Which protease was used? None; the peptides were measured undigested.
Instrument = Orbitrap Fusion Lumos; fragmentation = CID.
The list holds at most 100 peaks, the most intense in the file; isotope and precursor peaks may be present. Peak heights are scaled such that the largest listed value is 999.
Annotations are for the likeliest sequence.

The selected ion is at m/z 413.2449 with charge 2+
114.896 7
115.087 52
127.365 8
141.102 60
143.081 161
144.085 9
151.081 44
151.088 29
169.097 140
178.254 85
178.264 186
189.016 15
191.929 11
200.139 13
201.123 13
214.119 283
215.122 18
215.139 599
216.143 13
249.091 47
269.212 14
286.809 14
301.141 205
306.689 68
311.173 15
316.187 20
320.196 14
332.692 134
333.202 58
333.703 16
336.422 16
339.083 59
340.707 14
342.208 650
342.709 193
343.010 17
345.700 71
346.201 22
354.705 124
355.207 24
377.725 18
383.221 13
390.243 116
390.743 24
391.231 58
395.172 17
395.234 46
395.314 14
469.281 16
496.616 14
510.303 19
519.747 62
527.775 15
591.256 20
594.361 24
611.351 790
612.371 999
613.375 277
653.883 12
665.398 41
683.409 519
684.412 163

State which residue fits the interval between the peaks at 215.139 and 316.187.
The gap comes to 101.048. The residue that fits is threonine (T), residue mass 101.048.

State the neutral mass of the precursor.
Computed: 824.475 Da. Method: (m/z − 1.00728) × 2.

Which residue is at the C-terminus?
Valine, symbol V.

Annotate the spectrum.
215.139 (y2 +PV), 316.187 (y3 +T), 612.371 (y6 +PKA), 306.689 (y6^2+), 683.409 (y7 +A), 342.208 (y7^2+), 377.725 (y8^2+ +A), 143.081 (b2 +AA), 214.119 (b3 +A), 311.173 (b4 +P), 510.303 (b6 +KA), 611.351 (b7 +T), 354.705 (b8^2+ +P), 594.361 (y6-H2O), 665.398 (y7-H2O), 333.202 (y7-H2O^2+), 345.700 (b8-H2O^2+), 115.087 (a2), 141.102 (internal-AP-CO), 169.097 (internal-AP), 200.139 (internal-KA), 144.085 (b2 iso1), 215.122 (b3 iso1), 216.143 (y2 iso1), 333.703 (y7-H2O^2+ iso1), 342.709 (y7^2+ iso1), 346.201 (b8-H2O^2+ iso1), 355.207 (b8^2+ iso1), 613.375 (y6 iso1), 684.412 (y7 iso1)

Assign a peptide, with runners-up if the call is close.
AAAPKATPV 99%

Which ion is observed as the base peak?
m/z 612.371 corresponds to y6, i.e. the last 6 residues (PKATPV), charge 1+.

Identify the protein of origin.
Microtubule-associated protein 1S (MAP1S, Q66K74), residues 873 to 881.

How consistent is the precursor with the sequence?
Compared with the calculated m/z (413.2451), the error amounts to -0.4 ppm.

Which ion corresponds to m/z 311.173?
m/z 311.173 represents b4, namely the first 4 residues (AAAP), charge 1+.